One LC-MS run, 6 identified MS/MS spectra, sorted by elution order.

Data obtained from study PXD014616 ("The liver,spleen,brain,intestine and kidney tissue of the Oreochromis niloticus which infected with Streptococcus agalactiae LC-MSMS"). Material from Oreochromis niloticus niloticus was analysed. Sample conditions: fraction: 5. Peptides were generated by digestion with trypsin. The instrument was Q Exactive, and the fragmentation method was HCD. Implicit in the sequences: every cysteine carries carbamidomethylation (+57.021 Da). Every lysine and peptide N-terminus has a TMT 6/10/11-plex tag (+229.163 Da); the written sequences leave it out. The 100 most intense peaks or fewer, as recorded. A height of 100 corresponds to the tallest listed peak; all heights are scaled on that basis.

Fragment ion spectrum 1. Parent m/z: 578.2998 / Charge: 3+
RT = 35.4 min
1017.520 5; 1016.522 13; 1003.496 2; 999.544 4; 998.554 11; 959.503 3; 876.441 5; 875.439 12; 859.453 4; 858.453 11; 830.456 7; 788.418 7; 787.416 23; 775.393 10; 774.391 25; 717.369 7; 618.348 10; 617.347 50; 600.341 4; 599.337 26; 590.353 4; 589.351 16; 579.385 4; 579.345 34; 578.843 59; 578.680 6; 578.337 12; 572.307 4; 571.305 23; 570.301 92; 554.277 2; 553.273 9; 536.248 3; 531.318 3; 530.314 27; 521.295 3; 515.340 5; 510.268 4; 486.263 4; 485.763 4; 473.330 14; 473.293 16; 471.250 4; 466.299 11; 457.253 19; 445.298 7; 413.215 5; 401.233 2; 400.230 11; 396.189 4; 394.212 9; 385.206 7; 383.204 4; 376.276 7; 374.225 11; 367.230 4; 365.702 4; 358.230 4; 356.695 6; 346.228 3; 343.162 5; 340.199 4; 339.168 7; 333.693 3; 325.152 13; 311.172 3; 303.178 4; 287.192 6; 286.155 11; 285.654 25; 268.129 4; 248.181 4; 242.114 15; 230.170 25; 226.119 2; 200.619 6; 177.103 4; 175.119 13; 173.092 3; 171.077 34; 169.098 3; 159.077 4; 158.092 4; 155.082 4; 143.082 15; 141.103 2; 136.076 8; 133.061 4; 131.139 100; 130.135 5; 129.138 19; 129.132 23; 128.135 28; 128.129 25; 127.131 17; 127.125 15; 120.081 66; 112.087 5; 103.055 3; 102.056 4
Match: GSVGSP(ox)GATGFP(ox)GPAGR, probability 0.90
Calculated monoisotopic mass: 1731.8743 Da | Observed mass: 1731.878 Da
What each peak is:
| m/z | ion |
|---|---|
| 112.087 | imm R-NH3 |
| 120.081 | imm F |
| 127.125 | reporter |
| 127.131 | reporter |
| 128.129 | reporter |
| 128.135 | reporter |
| 129.132 | reporter |
| 129.138 | reporter |
| 130.135 | reporter |
| 131.139 | reporter |
| 141.103 | int PA-CO |
| 143.082 | int P(ox)G-CO |
| 155.082 | int GP |
| 158.092 | y1-NH3+ |
| 159.077 | int TG |
| 169.098 | int PA |
| 171.077 | int P(ox)G |
| 173.092 | int AT |
| 175.119 | y1+ |
| 200.619 | y4++ |
| 226.119 | int GPA |
| 230.170 | tag ion |
| 242.114 | int P(ox)GA |
| 268.129 | int P(ox)GP |
| 285.654 | y6++ |
| 286.155 | y6++ isotope |
| 287.192 | b1+ |
| 303.178 | y3+ |
| 339.168 | int P(ox)GPA |
| 343.162 | int P(ox)GAT |
| 346.228 | a2+ |
| 374.225 | b2+ |
| 383.204 | y4-NH3+ |
| 396.189 | int P(ox)GPAG |
| 400.230 | y4+ |
| 401.233 | y4+ isotope |
| 445.298 | a3+ |
| 457.253 | y5+ |
| 473.293 | b3+ |
| 530.314 | b4+ |
| 531.318 | b4+ isotope |
| 553.273 | y6-NH3+ |
| 554.277 | y6-NH3+ isotope |
| 570.301 | y6+ |
| 571.305 | y6+ isotope |
| 572.307 | y6+ 2nd isotope |
| 589.351 | a5+ |
| 590.353 | a5+ isotope |
| 599.337 | b5-H2O+ |
| 600.341 | b5-H2O+ isotope |
| 617.347 | b5+ |
| 618.348 | b5+ isotope |
| 717.369 | y7+ |
| 774.391 | y8+ |
| 775.393 | y8+ isotope |
| 787.416 | b7+ |
| 788.418 | b7+ isotope |
| 830.456 | a8+ |
| 858.453 | b8+ |
| 859.453 | b8+ isotope |
| 875.439 | y9+ |
| 876.441 | y9+ isotope |
| 959.503 | b9+ |
| 1003.496 | y11+ |
| 1016.522 | b10+ |
| 1017.520 | b10+ isotope |

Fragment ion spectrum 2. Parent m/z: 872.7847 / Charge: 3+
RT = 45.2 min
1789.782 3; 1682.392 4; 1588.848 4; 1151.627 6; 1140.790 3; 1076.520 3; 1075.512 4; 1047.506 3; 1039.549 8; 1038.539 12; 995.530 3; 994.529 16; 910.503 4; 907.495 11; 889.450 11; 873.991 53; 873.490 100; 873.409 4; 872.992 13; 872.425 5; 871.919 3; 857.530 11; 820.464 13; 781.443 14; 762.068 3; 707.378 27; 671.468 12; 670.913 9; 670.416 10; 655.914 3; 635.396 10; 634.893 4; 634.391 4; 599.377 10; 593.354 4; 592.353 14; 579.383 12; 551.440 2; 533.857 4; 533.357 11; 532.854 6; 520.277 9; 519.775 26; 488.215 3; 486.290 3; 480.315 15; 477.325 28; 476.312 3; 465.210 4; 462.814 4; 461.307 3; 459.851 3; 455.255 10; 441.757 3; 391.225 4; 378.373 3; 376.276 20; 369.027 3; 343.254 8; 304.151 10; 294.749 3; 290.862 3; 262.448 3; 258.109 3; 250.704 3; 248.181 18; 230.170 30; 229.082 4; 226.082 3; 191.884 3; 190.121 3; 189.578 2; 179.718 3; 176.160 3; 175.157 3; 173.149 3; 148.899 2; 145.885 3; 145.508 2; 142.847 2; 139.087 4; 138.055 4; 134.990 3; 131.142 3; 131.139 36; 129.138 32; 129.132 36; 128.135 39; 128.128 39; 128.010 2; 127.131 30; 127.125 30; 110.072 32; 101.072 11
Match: IHVSDQELQNNNSSIDDTK isolated at M+1, probability 0.95
Calculated monoisotopic mass: 2614.3240 Da | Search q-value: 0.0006 | Taxon: Oreochromis niloticus | Observed mass: 2615.332 Da (M+1 peak)
What each peak is:
| m/z | ion |
|---|---|
| 101.072 | imm Q |
| 110.072 | imm H |
| 127.125 | reporter |
| 127.131 | reporter |
| 128.128 | reporter |
| 128.135 | reporter |
| 129.132 | reporter |
| 129.138 | reporter |
| 131.139 | reporter |
| 131.142 | reporter |
| 230.170 | tag ion |
| 258.109 | int QE |
| 343.254 | b1+ |
| 376.276 | y1+ |
| 391.225 | b5++ |
| 455.255 | b6++ |
| 477.325 | y2+ |
| 480.315 | b2+ |
| 519.775 | b7++ |
| 520.277 | b7++ isotope |
| 579.383 | b3+ |
| 592.353 | y3+ |
| 593.354 | y3+ isotope |
| 707.378 | y4+ |
| 781.443 | b5+ |
| 820.464 | y5+ |
| 907.495 | y6+ |
| 994.529 | y7+ |
| 995.530 | y7+ isotope |
| 1038.539 | b7+ |
| 1039.549 | b7+ isotope |
| 1151.627 | b8+ |

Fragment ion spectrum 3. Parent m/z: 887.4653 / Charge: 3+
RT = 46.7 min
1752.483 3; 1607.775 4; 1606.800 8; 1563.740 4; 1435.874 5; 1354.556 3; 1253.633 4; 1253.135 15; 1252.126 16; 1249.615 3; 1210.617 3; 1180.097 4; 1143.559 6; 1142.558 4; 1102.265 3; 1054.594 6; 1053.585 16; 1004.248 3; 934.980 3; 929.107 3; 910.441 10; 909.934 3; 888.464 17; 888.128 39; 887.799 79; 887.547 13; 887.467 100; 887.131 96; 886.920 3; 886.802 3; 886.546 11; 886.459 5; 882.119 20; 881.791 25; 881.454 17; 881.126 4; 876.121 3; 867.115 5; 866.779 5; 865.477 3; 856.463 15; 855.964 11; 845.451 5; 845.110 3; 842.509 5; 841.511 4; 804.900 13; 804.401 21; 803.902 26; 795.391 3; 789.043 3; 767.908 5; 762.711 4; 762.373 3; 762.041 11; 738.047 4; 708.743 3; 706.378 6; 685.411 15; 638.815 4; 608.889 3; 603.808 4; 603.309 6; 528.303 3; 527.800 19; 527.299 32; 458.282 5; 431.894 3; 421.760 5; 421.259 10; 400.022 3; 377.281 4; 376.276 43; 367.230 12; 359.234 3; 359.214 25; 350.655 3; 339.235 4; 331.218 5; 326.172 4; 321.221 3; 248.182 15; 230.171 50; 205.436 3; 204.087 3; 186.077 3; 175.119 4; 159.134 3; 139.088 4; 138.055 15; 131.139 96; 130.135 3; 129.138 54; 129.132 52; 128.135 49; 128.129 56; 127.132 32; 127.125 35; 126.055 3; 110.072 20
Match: EVFGETLNESRDPDRPPDK isolated at M+1, probability 0.90
Calculated monoisotopic mass: 2658.3655 Da | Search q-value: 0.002 | Taxon: Oreochromis niloticus | Observed mass: 2659.374 Da (M+1 peak)
What each peak is:
| m/z | ion |
|---|---|
| 127.125 | reporter |
| 127.132 | reporter |
| 128.129 | reporter |
| 128.135 | reporter |
| 129.132 | reporter |
| 129.138 | reporter |
| 130.135 | reporter |
| 131.139 | reporter |
| 230.171 | tag ion |
| 331.218 | a1+ |
| 359.214 | b1+ |
| 376.276 | y1+ |
| 377.281 | y1+ isotope |
| 421.259 | y5++ |
| 421.760 | y5++ isotope |
| 458.282 | b2+ |
| 527.299 | y7++ |
| 527.800 | y7++ isotope |
| 528.303 | y7++ 2nd isotope |
| 685.411 | y4+ |
| 706.378 | y10++ |
| 795.391 | b12-NH3++ |
| 803.902 | b12++ |
| 804.401 | b12++ isotope |
| 804.900 | b12++ 2nd isotope |
| 841.511 | y5+ |
| 842.509 | y5+ isotope |
| 881.126 | parent-H2O+++ |
| 881.454 | parent-NH3+++ |
| 881.791 | parent-NH3+++ isotope |
| 882.119 | parent-NH3+++ 2nd isotope |
| 887.131 | parent+++ |
| 887.467 | parent+++ isotope |
| 887.799 | parent+++ 2nd isotope |
| 888.128 | parent+++ 3rd isotope |
| 909.934 | b14++ |
| 910.441 | b14++ isotope |
| 934.980 | y14++ |
| 1053.585 | y7+ |
| 1054.594 | y7+ isotope |
| 1142.558 | b18++ |
| 1606.800 | b12+ |

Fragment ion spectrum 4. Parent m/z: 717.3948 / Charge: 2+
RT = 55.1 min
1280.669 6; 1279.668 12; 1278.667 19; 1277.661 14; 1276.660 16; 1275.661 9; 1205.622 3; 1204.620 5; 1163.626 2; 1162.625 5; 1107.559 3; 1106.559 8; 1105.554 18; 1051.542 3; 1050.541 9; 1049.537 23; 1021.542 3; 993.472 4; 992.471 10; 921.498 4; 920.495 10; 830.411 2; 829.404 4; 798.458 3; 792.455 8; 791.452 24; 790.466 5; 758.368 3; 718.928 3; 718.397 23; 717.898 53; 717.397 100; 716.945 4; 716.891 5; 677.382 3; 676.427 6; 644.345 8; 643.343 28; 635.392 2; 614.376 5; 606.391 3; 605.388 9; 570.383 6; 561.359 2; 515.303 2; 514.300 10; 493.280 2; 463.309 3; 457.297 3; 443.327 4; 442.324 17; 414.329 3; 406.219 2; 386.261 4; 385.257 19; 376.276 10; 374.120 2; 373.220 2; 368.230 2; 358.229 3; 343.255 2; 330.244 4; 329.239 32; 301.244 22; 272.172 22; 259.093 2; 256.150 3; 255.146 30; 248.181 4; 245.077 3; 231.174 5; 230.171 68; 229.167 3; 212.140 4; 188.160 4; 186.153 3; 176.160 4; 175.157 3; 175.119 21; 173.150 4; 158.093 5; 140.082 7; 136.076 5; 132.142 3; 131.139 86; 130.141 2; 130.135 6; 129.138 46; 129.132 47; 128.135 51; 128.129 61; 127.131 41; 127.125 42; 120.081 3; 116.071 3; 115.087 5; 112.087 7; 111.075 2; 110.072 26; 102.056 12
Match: VLYADEEIPR, probability 0.99
Calculated monoisotopic mass: 1432.7765 Da | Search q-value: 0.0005 | Taxon: Oreochromis niloticus | Observed mass: 1432.775 Da
What each peak is:
| m/z | ion |
|---|---|
| 102.056 | imm E |
| 112.087 | imm R-NH3 |
| 127.125 | reporter |
| 127.131 | reporter |
| 128.129 | reporter |
| 128.135 | reporter |
| 129.132 | reporter |
| 129.138 | reporter |
| 130.135 | reporter |
| 130.141 | reporter |
| 131.139 | reporter |
| 132.142 | reporter isotope |
| 136.076 | imm Y |
| 158.093 | y1-NH3+ |
| 175.119 | y1+ |
| 230.171 | tag ion |
| 231.174 | tag ion isotope |
| 245.077 | int DE |
| 255.146 | y2-NH3+ |
| 256.150 | y2-NH3+ isotope |
| 259.093 | int EE |
| 272.172 | y2+ |
| 301.244 | a1+ |
| 329.239 | b1+ |
| 330.244 | b1+ isotope |
| 368.230 | y3-NH3+ |
| 374.120 | int DEE |
| 385.257 | y3+ |
| 386.261 | y3+ isotope |
| 414.329 | a2+ |
| 442.324 | b2+ |
| 443.327 | b2+ isotope |
| 514.300 | y4+ |
| 515.303 | y4+ isotope |
| 605.388 | b3+ |
| 606.391 | b3+ isotope |
| 643.343 | y5+ |
| 644.345 | y5+ isotope |
| 676.427 | b4+ |
| 717.397 | parent++ |
| 717.898 | parent++ isotope |
| 718.397 | parent++ 2nd isotope |
| 758.368 | y6+ |
| 791.452 | b5+ |
| 792.455 | b5+ isotope |
| 829.404 | y7+ |
| 830.411 | y7+ isotope |
| 920.495 | b6+ |
| 921.498 | b6+ isotope |
| 992.471 | y8+ |
| 993.472 | y8+ isotope |
| 1021.542 | a7+ |
| 1049.537 | b7+ |
| 1050.541 | b7+ isotope |
| 1051.542 | b7+ 2nd isotope |
| 1105.554 | y9+ |
| 1106.559 | y9+ isotope |
| 1107.559 | y9+ 2nd isotope |
| 1162.625 | b8+ |
| 1163.626 | b8+ isotope |

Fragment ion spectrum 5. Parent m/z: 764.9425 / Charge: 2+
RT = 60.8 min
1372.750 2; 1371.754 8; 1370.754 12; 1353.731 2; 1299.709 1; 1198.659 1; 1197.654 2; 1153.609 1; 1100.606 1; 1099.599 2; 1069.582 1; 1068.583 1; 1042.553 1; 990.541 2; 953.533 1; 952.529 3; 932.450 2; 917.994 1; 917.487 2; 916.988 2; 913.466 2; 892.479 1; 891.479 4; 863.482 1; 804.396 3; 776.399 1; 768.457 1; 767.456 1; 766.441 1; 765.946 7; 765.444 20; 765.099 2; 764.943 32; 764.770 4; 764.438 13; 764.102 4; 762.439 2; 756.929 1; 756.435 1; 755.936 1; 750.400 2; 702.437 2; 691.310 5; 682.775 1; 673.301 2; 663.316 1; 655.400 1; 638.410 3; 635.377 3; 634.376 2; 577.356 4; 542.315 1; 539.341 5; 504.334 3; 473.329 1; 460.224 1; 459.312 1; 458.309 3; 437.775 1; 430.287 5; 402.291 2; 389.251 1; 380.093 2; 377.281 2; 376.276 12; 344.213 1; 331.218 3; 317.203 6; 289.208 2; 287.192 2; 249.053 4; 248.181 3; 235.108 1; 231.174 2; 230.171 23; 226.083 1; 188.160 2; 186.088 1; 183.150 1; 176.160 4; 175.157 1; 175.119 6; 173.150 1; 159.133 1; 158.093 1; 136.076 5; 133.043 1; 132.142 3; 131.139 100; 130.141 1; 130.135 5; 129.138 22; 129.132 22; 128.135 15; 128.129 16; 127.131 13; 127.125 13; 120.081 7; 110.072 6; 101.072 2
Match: SLFGQEVYK, probability 0.99
Calculated monoisotopic mass: 1527.8703 Da | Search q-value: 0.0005 | Taxon: Oreochromis niloticus | Observed mass: 1527.870 Da
What each peak is:
| m/z | ion |
|---|---|
| 101.072 | imm Q |
| 120.081 | imm F |
| 127.125 | reporter |
| 127.131 | reporter |
| 128.129 | reporter |
| 128.135 | reporter |
| 129.132 | reporter |
| 129.138 | reporter |
| 130.135 | reporter |
| 130.141 | reporter |
| 131.139 | reporter |
| 132.142 | reporter isotope |
| 136.076 | imm Y |
| 230.171 | tag ion |
| 231.174 | tag ion isotope |
| 289.208 | a1+ |
| 317.203 | b1+ |
| 376.276 | y1+ |
| 377.281 | y1+ isotope |
| 402.291 | a2+ |
| 430.287 | b2+ |
| 539.341 | y2+ |
| 577.356 | b3+ |
| 634.376 | b4+ |
| 638.410 | y3+ |
| 755.936 | parent-H2O++ |
| 756.435 | parent-H2O++ isotope |
| 762.439 | b5+ |
| 764.943 | parent++ |
| 765.444 | parent++ isotope |
| 765.946 | parent++ 2nd isotope |
| 766.441 | parent++ 3rd isotope |
| 767.456 | y4+ |
| 768.457 | y4+ isotope |
| 863.482 | a6+ |
| 891.479 | b6+ |
| 892.479 | b6+ isotope |
| 952.529 | y6+ |
| 953.533 | y6+ isotope |
| 990.541 | b7+ |
| 1099.599 | y7+ |
| 1100.606 | y7+ isotope |
| 1153.609 | b8+ |

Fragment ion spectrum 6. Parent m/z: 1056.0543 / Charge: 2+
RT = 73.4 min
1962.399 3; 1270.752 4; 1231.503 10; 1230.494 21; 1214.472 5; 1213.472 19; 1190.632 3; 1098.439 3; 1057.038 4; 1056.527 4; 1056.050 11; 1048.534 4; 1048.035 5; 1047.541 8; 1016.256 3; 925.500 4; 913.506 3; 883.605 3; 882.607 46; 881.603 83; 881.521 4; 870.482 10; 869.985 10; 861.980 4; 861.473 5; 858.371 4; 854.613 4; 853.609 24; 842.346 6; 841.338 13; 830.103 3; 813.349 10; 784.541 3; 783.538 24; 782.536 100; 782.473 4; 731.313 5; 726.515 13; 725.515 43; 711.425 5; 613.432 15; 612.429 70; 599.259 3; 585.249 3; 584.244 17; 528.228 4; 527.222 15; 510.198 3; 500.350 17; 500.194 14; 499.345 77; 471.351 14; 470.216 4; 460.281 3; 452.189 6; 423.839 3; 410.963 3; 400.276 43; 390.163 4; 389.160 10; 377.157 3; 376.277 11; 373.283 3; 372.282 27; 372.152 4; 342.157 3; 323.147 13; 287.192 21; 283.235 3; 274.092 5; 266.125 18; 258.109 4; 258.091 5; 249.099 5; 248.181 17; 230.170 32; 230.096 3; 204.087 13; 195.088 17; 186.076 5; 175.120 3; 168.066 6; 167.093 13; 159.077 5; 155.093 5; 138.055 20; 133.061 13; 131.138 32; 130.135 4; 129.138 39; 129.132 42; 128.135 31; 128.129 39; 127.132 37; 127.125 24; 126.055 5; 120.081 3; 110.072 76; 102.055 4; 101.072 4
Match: GLVILGVPCNQFGHQEN, probability 0.99
Calculated monoisotopic mass: 2110.0832 Da | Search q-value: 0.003 | Observed mass: 2110.094 Da
What each peak is:
| m/z | ion |
|---|---|
| 101.072 | imm Q |
| 102.055 | imm E |
| 110.072 | imm H |
| 120.081 | imm F |
| 127.125 | reporter |
| 127.132 | reporter |
| 128.129 | reporter |
| 128.135 | reporter |
| 129.132 | reporter |
| 129.138 | reporter |
| 130.135 | reporter |
| 131.138 | reporter |
| 133.061 | y1+ |
| 167.093 | int GH-CO |
| 195.088 | int GH |
| 230.096 | int PC-CO |
| 230.170 | tag ion |
| 258.091 | int PC |
| 258.109 | int QE |
| 266.125 | int HQ |
| 287.192 | b1+ |
| 323.147 | int GHQ |
| 342.157 | int FGH |
| 372.152 | y3-H2O+ |
| 372.282 | a2+ |
| 373.283 | a2+ isotope |
| 400.276 | b2+ |
| 452.189 | int GHQE |
| 470.216 | int QFGH |
| 471.351 | a3+ |
| 499.345 | b3+ |
| 500.194 | int PCNQ |
| 500.350 | b3+ isotope |
| 510.198 | y4-NH3+ |
| 527.222 | y4+ |
| 528.228 | y4+ isotope |
| 584.244 | y5+ |
| 585.249 | y5+ isotope |
| 612.429 | b4+ |
| 613.432 | b4+ isotope |
| 725.515 | b5+ |
| 726.515 | b5+ isotope |
| 731.313 | y6+ |
| 782.536 | b6+ |
| 783.538 | b6+ isotope |
| 784.541 | b6+ 2nd isotope |
| 853.609 | a7+ |
| 854.613 | a7+ isotope |
| 861.473 | b14++ |
| 861.980 | b14++ isotope |
| 881.603 | b7+ |
| 882.607 | b7+ isotope |
| 883.605 | b7+ 2nd isotope |
| 925.500 | b15++ |
| 1047.541 | parent-NH3++ |
| 1048.035 | parent-NH3++ isotope |
| 1048.534 | parent-NH3++ 2nd isotope |
| 1056.050 | parent++ |
| 1213.472 | y10-NH3+ |
| 1214.472 | y10-NH3+ isotope |
| 1230.494 | y10+ |
| 1231.503 | y10+ isotope |